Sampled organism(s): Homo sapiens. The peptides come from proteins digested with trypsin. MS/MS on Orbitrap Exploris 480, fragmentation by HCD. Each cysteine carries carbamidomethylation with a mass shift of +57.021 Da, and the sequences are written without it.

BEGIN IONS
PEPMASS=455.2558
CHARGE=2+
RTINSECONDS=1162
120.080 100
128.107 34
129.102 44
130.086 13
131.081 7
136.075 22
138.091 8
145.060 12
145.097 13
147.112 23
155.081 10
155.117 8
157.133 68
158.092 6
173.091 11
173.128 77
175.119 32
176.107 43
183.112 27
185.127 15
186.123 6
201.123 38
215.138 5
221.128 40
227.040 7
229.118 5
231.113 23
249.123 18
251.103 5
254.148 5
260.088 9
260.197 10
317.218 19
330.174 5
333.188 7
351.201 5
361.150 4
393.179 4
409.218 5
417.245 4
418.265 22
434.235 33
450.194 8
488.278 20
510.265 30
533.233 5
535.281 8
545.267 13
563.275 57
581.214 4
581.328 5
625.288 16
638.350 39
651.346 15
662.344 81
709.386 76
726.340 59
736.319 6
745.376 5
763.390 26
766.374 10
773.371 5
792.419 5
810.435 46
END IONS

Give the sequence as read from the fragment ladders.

The precursor ion at m/z 455.2558 carries charge 2+, so its neutral mass is 908.497 Da.

y ladder (C-terminus first), start = water + proton (19.018):
y1 147.112: +128.094 = K
y2 260.197: +113.085 = L/I
y3 317.218: +57.021 = G
y4 418.265: +101.047 = T
y5 581.328: +163.063 = Y
y6 638.350: +57.022 = G
y7 709.386: +71.036 = A
y8 810.435: +101.049 = T
How far from the last y ion to MH+? 99.07 = V

Beginning at a proton (1.007), read the b ions from the N-terminus:
b2 201.123: +200.116 = possibly L/I + S, or T + V
b 763.390: +562.267 = an unread stretch
Last b -> MH+ - H2O (whole peptide): 128.10 = K

Peptide matched to the spectrum: VTAGYTGIK, computed mass 908.497 Da. The mass differences alone cannot distinguish L from I.

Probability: 99%
Explained peaks: y1-H2O (129.102), y1-NH3 (130.086), immonium Y (136.075), y1 (147.112), a2 (173.128), b2-H2O (183.112), b2 (201.123), b3-H2O (254.148), y2 (260.197), y3 (317.218), internal-TAGY (393.179), y4 (418.265), y5 (581.328), y6 (638.350), y7 (709.386), b8 (763.390), y8-H2O (792.419), y8 (810.435)
Probable co-eluting peptide: FTVETASR/2 at m/z 455.73, with y1 (175.119), b2 (249.123), y3 (333.188), y4 (434.235), y5 (563.275), y6 (662.344)